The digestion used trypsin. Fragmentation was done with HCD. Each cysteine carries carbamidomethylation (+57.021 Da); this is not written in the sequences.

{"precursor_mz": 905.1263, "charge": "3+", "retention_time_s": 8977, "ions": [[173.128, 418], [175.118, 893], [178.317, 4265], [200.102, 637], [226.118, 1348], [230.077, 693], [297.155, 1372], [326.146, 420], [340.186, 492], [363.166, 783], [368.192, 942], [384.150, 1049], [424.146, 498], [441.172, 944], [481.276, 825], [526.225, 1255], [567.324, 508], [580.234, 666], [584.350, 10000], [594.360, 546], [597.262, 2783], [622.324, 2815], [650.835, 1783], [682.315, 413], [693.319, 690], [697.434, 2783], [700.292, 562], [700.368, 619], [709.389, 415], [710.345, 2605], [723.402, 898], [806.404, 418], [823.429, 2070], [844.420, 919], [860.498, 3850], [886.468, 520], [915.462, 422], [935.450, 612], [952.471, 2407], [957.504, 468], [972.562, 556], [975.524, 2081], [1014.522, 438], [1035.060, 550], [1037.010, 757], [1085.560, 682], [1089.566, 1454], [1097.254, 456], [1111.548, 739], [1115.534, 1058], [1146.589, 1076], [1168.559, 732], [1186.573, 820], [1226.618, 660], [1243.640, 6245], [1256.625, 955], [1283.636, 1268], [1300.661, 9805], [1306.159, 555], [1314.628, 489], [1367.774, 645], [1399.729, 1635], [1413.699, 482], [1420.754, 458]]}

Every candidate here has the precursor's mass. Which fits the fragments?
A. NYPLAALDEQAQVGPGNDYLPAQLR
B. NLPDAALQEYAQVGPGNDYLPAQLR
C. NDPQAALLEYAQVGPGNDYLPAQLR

Candidate C: NDPQAALLEYAQVGPGNDYLPAQLR.

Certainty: confident
Interpreted peaks: 584.350 y(5), 1300.661 y(12), 1243.640 y(11), 860.498 y(7), 622.324 y(11)(2+), 597.262 b(6), 697.434 y(6), 710.345 b(7), 952.471 b(9), 975.524 y(8), 823.429 b(8), 650.835 y(12)(2+), 1399.729 y(13), 1089.566 y(9), 297.155 internal-PQA, 226.118 internal-PQ, 1283.636 y(12)-NH3, 526.225 b(5), 1146.589 y(10), 1115.534 b(10), 384.150 internal-PGND, 368.192 internal-PQAA, 175.118 y(1), 481.276 internal-PQAAL, 1186.573 b(11), 363.166 internal-YAQ, 1168.559 b(11)-H2O, 230.077 b(2), 693.319 b(7)-NH3, 1085.560 y(20)-H2O(2+), 580.234 b(6)-NH3, 1226.618 y(11)-NH3, 200.102 internal-QA, 700.368 y(13)(2+), 935.450 b(9)-NH3, 594.360 internal-PQAALL, 567.324 y(5)-NH3, 1314.628 b(12), 1413.699 b(13), 957.504 y(8)-H2O, 326.146 internal-GPGN, 806.404 b(8)-NH3